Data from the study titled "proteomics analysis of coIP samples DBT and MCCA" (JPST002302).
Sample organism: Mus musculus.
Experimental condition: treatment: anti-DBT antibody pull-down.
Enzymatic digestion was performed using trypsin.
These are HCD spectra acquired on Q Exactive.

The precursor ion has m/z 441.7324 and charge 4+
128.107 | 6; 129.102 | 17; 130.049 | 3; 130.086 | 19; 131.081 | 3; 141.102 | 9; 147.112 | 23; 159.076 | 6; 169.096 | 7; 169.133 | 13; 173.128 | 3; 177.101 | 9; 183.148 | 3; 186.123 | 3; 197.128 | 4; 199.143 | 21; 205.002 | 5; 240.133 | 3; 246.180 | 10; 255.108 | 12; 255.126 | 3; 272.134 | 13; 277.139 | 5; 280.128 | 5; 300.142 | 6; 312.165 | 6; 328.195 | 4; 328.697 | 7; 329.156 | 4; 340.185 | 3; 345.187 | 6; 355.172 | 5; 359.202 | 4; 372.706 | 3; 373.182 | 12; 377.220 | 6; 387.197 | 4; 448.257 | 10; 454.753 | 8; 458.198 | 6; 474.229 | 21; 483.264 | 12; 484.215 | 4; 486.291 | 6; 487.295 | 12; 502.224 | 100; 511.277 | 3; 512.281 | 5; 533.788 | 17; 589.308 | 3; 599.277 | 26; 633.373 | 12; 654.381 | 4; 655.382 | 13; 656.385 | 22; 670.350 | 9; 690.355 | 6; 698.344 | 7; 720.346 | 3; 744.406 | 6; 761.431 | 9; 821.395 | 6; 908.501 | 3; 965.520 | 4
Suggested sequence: DRTEPVTGFQK[Carbamidomethyl]AMVK, 90%
PTMs: carbamidomethylation on K11
Theoretical neutral mass: 1762.9036 Da
Mass error: -1.8 ppm
Matched intensity: 67%
Cleavages seen: 13 of 14
Protein: Lipoamide acyltransferase component of branched-chain alpha-keto acid dehydrogenase complex, mitochondrial (Dbt, P53395)
Position in protein: 251-265
Precursor neutral mass: 1762.900 Da
Order not fixed by the main ion series: D1-R2
Labelled peaks: y(1)-H2O 129.102, y(1)-NH3 130.086, int(TG-CO) 131.081, y(1) 147.112, int(TG) 159.076, int(PV-CO) 169.133, int(PV) 197.128, y(2) 246.180, b(2)-NH3 255.108, b(2) 272.134, b(5)++ 300.142, a(3) 345.187, b(3)-H2O 355.172, y(6)-NH3++ 372.706, b(3) 373.182, y(3) 377.220, int(RTE) 387.197, y(4) 448.257, y(7)++ 454.753, a(4) 474.229, y(8)++ 483.264, b(4)-H2O 484.215, b(4) 502.224, y(9)++ 533.788, b(5) 599.277, y(5) 633.373, a(6) 670.350, b(6) 698.344, y(6)-NH3 744.406, y(6) 761.431, y(7) 908.501, y(8) 965.520